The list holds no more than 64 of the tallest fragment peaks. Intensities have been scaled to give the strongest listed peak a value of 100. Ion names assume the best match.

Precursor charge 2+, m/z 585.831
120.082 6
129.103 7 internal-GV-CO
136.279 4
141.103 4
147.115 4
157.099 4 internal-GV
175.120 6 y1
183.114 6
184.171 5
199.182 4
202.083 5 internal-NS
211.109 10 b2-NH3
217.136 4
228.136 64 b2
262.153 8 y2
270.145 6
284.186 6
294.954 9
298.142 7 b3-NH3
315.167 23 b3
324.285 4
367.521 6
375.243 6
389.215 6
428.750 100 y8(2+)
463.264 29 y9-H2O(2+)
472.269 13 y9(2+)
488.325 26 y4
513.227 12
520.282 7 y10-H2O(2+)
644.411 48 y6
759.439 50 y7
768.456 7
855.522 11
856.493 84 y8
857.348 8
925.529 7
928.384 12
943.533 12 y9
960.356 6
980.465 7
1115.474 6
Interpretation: LNSPN(deam)GVLLSR
Match confidence: near certain, 99%
Modifications: deamidation on N5 | Cleavages seen: 7 of 10 | Protein: Semaphorin-6D (SEMA6D, Q8NFY4) | Residues: 981-991 | Taxon: Homo sapiens | Residues the ladder does not order: L1-N2, G6-V7

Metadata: Origin (species): Homo sapiens. Precursor fragmentation: HCD.